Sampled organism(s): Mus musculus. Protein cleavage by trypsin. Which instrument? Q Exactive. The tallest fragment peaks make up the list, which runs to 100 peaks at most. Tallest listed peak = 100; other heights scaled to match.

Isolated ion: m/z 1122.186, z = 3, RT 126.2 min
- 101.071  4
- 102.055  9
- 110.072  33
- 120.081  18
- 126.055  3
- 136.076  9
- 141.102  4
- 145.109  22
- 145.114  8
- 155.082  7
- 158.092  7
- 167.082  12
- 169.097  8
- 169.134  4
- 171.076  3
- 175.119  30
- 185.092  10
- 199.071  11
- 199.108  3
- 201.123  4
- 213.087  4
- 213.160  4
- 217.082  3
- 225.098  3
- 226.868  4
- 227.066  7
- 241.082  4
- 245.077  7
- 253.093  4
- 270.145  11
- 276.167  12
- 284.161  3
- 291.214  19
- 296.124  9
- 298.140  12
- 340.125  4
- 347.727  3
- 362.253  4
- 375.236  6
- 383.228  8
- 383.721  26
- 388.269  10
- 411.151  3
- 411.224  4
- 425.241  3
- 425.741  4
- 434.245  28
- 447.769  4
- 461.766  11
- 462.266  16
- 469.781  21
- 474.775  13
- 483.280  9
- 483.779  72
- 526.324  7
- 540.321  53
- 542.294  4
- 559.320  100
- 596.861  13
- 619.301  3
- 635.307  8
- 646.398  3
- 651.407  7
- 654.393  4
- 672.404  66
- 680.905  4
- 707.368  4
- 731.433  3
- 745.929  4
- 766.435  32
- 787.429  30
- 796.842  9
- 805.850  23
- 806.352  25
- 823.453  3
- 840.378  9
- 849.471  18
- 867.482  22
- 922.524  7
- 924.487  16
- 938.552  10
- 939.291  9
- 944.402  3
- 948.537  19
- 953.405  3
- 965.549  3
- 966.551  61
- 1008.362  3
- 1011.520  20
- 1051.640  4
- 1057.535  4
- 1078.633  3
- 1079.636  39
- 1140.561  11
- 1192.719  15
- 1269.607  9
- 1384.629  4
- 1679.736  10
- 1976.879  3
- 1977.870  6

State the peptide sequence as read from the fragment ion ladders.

Neutral mass 3363.536 Da (precursor m/z 1122.186, 3+).

y ladder (C-terminus first), start = water + proton (19.018):
y1 175.119: +156.101 = R
y2 276.167: +101.048 = T
y3 375.236: +99.069 = V
y4 462.266: +87.030 = S
y5 559.320: +97.054 = P
y6 672.404: +113.084 = L/I
y7 787.429: +115.025 = D
y8 924.487: +137.058 = H
y9 1011.520: +87.033 = S
y10 1140.561: +129.041 = E
y11 1269.607: +129.046 = E
y12 1384.629: +115.022 = D
Gap between the last y ion and the whole peptide (MH+): 1979.91 = a stretch of undetermined residues

From a start of one proton (1.007), the b ions read from the N-terminal end:
b ion 651.407: +650.400 = a stretch of undetermined residues
b ion 766.435: +115.028 = D
b ion 867.482: +101.047 = T
b ion 966.551: +99.069 = V
b ion 1079.636: +113.085 = L/I
b ion 1192.719: +113.083 = L/I

The complement of y 1384.629 lies 788.20 from b 1192.719: a stretch of undetermined residues

From these steps alone: [650.400]DTVLL[788.20]DEESHDLPSVTR. Read L as L or I.

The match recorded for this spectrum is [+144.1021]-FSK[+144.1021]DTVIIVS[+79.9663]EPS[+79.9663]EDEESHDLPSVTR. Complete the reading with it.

Gap 650.400 -> [+144.1021]-FSK[+144.1021] (650.400)
Gap 788.20 -> VS[+79.9663]EPS[+79.9663]E (788.203)
The whole peptide comes to 3363.540 Da, against 3363.536 measured.

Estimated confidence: 0.99
Annotated peaks:
- imm E, 102.055
- imm H, 110.072
- imm F, 120.081
- intact tag, 145.109
- y1-NH3, 158.092
- PS-H2O internal, 167.082
- y1, 175.119
- PS internal, 185.092
- DT-H2O internal, 199.071
- TV internal, 201.123
- VI internal, 213.160
- DT internal, 217.082
- SH internal, 225.098
- ED-H2O internal, 227.066
- ED internal, 245.077
- HD internal, 253.093
- y2, 276.167
- PSV internal, 284.161
- SHD internal, 340.125
- y3, 375.236
- b4++, 383.721
- b5-H2O++, 425.241
- b5++, 434.245
- y4, 462.266
- b6-H2O++, 474.775
- b6++, 483.779
- b7++, 540.321
- y5-NH3, 542.294
- y5, 559.320
- b8++, 596.861
- y11++, 635.307
- b9++, 646.398
- b3, 651.407
- y6-H2O, 654.393
- y6, 672.404
- b10-H3PO4++, 680.905
- b4, 766.435
- y7, 787.429
- y15-H3PO4++, 840.378
- b5-H2O, 849.471
- b5, 867.482
- y8, 924.487
- a6, 938.552
- b6-H2O, 948.537
- b6, 966.551
- y9, 1011.520
- a7, 1051.640
- b7, 1079.636
- y10, 1140.561
- b8, 1192.719
- y11, 1269.607
- y12, 1384.629